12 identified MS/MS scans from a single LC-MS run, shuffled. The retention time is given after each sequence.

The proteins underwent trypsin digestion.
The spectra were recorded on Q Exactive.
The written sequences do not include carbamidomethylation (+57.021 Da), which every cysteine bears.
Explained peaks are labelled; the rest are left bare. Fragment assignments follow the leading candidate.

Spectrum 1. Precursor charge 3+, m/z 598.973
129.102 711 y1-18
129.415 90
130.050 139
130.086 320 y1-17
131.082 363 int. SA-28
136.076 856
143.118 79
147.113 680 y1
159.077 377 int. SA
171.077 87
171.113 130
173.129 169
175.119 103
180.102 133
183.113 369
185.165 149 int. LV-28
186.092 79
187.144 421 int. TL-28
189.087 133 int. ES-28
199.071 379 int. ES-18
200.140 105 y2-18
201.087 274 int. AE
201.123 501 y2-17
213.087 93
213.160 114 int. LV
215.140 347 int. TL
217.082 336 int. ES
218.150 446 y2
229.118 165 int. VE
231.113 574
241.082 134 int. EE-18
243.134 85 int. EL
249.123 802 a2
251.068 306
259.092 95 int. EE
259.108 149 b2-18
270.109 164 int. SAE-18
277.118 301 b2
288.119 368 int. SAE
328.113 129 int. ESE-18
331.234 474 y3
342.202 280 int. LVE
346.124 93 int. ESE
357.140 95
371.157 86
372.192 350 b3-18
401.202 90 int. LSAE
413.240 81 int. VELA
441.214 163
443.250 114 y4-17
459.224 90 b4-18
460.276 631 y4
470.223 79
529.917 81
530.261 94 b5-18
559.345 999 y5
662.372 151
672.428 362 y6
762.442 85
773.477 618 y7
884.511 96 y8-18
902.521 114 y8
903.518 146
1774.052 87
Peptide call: EFLSAESEETLVELAK
Probability correct: 99%
Next best: none close
Retention time: 87.7 min

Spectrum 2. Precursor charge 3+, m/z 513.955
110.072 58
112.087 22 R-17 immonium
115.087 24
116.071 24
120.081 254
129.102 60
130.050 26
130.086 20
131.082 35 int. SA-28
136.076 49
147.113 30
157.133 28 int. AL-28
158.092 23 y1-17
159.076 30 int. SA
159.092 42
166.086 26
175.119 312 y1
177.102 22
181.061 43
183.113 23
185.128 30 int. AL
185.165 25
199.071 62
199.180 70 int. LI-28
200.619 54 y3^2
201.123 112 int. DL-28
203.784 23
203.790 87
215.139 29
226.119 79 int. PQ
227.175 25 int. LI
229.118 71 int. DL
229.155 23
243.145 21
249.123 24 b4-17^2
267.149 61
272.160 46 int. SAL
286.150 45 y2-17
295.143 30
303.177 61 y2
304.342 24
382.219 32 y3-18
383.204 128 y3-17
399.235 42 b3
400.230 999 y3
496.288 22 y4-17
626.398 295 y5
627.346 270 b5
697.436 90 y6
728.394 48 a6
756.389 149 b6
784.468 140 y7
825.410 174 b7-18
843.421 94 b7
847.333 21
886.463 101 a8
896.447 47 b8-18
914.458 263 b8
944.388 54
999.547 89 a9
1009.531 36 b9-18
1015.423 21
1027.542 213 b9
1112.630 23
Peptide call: RLEDLESALIPQR
Probability correct: 99%
Next best: none close
Retention time: 72.4 min

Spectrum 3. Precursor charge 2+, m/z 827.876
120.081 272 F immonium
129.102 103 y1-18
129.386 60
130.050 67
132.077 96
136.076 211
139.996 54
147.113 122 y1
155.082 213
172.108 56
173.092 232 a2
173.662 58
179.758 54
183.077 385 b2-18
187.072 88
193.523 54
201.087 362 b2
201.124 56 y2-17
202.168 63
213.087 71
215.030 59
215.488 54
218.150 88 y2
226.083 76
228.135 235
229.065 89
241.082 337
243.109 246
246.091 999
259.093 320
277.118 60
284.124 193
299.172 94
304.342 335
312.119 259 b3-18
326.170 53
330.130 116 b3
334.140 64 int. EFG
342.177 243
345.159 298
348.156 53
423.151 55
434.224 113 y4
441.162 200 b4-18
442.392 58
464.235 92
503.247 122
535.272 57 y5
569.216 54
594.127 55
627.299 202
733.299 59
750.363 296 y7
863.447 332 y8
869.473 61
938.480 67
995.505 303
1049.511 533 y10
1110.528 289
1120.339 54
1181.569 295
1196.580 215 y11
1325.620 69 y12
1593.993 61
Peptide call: EAEEFGELSQTSEAK
Probability correct: 99%
Next best: none close
Retention time: 52.5 min

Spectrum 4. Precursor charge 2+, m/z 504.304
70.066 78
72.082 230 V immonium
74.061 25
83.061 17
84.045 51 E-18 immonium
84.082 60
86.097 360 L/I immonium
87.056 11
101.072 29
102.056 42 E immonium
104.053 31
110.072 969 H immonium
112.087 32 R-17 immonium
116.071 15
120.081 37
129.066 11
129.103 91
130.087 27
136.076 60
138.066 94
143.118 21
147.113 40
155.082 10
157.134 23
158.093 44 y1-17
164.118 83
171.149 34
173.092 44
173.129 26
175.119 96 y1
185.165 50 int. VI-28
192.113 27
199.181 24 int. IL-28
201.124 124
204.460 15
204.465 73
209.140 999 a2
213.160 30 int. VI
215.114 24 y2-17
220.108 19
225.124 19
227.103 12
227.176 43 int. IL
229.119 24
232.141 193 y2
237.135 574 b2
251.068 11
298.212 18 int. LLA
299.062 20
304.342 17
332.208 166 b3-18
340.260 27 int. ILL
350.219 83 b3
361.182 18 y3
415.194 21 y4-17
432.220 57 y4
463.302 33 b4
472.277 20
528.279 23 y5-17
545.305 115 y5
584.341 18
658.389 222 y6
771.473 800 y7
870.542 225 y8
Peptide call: HVILLAEGR
Probability correct: 99%
Next best: none close
Retention time: 44.4 min

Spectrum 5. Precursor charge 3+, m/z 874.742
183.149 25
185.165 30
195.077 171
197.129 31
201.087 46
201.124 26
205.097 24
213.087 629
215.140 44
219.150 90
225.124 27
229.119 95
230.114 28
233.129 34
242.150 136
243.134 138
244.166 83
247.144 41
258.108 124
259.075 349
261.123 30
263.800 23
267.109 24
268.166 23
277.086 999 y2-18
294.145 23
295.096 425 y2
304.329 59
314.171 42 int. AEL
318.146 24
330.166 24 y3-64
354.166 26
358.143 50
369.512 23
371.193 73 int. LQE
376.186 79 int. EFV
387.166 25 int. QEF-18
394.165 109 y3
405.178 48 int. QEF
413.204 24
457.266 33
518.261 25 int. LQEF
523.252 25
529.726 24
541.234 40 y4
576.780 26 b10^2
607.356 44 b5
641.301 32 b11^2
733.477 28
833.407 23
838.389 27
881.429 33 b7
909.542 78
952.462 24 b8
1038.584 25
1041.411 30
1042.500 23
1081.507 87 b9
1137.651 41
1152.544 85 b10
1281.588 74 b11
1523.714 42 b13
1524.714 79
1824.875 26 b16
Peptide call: IKVEHCNAEAELESTLQEFVEM[Oxidation]
Probability correct: 99%
Next best: none close
Retention time: 98.1 min

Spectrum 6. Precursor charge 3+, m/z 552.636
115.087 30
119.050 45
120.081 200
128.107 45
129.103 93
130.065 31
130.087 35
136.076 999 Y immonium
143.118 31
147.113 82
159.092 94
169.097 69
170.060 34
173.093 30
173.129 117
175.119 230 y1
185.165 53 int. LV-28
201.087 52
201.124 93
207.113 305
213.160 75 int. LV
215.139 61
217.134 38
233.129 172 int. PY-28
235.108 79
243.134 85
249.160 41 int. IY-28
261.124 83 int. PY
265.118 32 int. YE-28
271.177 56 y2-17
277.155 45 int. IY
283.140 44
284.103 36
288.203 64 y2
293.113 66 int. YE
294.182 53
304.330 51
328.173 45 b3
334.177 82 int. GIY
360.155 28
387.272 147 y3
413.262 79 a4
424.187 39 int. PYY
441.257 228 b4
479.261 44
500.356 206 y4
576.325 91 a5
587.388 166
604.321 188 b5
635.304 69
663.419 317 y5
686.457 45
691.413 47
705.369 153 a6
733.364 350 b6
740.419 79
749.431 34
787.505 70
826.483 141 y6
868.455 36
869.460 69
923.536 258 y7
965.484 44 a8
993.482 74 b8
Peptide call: RNGIYEPYYLVIR
Probability correct: 99%
Next best: none close
Retention time: 75.0 min

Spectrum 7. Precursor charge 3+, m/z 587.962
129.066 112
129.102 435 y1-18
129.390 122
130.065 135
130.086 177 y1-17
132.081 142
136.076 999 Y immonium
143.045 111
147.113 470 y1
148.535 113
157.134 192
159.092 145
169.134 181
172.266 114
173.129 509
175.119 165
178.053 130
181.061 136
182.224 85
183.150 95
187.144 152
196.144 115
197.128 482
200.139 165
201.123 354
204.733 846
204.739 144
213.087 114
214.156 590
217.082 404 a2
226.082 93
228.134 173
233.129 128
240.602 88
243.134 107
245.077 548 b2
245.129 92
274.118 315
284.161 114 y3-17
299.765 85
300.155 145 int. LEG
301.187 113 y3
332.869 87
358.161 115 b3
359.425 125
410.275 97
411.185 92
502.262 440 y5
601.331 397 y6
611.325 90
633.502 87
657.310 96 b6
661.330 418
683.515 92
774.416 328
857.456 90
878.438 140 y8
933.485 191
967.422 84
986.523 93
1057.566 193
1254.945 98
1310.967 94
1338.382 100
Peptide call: DELEGLVQNYVSNGPK
Probability correct: 99%
Next best: none close
Retention time: 83.6 min

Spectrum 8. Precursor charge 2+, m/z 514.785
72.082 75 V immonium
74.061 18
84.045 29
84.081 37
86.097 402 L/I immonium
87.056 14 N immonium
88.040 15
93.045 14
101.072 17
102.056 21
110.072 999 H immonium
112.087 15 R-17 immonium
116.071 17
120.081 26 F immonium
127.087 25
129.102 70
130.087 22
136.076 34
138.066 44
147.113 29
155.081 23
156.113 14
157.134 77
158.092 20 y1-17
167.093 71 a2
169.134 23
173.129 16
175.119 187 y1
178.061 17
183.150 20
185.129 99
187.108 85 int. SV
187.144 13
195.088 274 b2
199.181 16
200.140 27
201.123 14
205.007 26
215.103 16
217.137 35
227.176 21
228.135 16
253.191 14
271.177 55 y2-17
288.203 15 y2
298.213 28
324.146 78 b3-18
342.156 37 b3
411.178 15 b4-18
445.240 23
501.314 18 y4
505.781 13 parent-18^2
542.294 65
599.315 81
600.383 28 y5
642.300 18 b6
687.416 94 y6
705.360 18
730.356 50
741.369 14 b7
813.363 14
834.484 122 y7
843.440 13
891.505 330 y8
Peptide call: HGFSVNVIR
Probability correct: 99%
Next best: none close
Retention time: 50.4 min

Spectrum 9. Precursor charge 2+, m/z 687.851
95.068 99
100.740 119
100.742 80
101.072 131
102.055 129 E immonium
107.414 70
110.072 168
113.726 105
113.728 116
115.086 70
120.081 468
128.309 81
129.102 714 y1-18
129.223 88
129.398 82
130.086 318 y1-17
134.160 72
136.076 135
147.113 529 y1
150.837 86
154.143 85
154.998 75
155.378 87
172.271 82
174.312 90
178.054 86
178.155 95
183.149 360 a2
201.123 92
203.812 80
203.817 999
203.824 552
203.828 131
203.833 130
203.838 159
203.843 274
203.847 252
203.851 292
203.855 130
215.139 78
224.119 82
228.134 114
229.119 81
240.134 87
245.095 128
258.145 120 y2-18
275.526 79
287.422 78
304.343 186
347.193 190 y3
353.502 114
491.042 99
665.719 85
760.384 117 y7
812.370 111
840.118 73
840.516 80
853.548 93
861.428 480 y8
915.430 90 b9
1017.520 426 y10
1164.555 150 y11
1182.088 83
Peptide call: LPM[Oxidation]GVTGENLAEK
Probability correct: 99%
Next best: none close
Retention time: 48.0 min

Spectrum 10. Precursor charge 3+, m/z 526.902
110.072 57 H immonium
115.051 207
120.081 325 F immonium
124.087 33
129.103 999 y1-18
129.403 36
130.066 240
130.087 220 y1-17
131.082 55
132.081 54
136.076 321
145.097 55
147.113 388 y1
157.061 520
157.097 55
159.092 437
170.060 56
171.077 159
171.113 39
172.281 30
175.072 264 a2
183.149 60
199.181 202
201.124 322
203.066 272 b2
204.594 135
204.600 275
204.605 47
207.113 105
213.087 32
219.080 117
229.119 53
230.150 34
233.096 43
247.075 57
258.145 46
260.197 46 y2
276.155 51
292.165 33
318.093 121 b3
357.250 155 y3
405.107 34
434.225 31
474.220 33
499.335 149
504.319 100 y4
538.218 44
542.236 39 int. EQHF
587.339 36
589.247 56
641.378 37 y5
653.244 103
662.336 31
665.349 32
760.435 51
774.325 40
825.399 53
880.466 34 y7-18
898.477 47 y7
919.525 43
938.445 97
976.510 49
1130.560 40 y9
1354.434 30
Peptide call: SDDMTMEQHFPLK
Probability correct: 99%
Next best: none close
Retention time: 59.6 min

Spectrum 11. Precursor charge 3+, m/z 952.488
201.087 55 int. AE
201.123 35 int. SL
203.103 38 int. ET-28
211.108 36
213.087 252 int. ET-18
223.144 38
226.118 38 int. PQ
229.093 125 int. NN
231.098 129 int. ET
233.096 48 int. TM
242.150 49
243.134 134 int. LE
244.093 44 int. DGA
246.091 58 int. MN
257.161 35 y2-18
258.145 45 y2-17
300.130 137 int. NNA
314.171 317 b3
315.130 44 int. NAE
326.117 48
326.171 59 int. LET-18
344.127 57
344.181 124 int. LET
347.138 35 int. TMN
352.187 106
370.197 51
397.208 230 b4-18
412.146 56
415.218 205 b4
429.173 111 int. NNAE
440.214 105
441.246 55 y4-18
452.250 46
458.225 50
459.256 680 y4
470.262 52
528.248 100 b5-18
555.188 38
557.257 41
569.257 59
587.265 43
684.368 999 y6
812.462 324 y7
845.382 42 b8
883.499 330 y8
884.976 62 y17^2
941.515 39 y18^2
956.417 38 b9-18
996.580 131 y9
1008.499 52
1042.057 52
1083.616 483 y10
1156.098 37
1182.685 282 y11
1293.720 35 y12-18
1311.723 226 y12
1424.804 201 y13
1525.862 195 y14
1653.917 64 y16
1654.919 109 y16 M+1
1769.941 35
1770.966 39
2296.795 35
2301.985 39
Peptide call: ALETMNNAELDGATLEVSLAKPQPSQK
Probability correct: 98%
Next best: none close
Retention time: 74.5 min

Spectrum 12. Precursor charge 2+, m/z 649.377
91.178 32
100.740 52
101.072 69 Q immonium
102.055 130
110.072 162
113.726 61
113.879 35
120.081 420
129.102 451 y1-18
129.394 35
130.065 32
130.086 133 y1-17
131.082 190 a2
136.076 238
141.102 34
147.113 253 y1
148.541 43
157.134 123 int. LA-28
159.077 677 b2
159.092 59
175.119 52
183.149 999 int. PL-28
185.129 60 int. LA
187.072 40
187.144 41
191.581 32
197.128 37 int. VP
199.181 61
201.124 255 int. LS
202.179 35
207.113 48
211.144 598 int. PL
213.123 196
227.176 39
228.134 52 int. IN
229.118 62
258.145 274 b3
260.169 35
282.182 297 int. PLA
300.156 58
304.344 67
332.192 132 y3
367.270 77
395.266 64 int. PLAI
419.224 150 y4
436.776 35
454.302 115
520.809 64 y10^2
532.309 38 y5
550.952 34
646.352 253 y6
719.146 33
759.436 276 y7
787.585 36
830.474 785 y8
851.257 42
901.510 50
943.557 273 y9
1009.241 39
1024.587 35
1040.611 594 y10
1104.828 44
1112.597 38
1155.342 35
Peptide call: SAVPLAINLSGQK
Probability correct: 99%
Next best: none close
Retention time: 66.8 min